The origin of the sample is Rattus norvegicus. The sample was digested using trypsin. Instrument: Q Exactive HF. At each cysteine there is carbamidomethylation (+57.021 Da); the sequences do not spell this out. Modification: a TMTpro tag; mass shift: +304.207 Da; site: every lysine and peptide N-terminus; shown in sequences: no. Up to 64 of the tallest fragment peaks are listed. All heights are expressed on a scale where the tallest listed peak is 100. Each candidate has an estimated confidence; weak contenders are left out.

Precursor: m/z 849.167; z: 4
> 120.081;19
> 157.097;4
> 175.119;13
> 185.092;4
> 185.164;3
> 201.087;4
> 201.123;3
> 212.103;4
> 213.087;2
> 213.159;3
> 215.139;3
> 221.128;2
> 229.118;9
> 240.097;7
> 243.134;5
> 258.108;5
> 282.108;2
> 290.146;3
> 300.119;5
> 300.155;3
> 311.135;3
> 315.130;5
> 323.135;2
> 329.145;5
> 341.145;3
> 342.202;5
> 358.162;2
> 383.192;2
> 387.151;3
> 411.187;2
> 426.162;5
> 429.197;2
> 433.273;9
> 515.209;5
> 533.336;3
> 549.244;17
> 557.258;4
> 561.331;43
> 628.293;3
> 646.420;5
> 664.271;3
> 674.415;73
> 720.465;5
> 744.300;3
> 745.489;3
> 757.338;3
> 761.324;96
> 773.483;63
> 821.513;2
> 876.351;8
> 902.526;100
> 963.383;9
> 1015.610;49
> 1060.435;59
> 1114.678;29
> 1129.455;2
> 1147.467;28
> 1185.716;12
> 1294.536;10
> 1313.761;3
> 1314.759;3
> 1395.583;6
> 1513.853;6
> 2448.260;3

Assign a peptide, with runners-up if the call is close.
QQLVELVAEQADLEQTFSPSDPDCVDR (firm)

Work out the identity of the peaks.
b5	902.526
y6	761.324
b3	674.415
b4	773.483
y9	1060.435
b6	1015.610
b2	561.331
b7	1114.678
y10	1147.467
immonium F	120.081
y4	549.244
y1	175.119
b8	1185.716
y11	1294.536
y8	963.383
b1	433.273
int VE	229.118
y7	876.351
int EQ-18	240.097
b11	1513.853
y12	1395.583
int AEQ	329.145
int PSD	300.119
int QAD	315.130
a3	646.420
int EL	243.134
int EQ	258.108
int LVE	342.202
int SP	185.092
int AE	201.087
int SP-28	157.097
b9	1314.759
y6-17	744.300
a4	745.489
y2	290.146
int AEQ-18	311.135
int VE-28	201.123
int VAE	300.155
y5	664.271
a2	533.336
int LV-28	185.164
int SPSD	387.151
int EL-28	215.139
int LV	213.159
y10-18	1129.455
int PSD-18	282.108
int DLE	358.162
int DP	213.087
int ADLE	429.197

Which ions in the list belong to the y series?
y1, y2, y4, y5, y6, y7, y8, y9, y10, y11 and y12.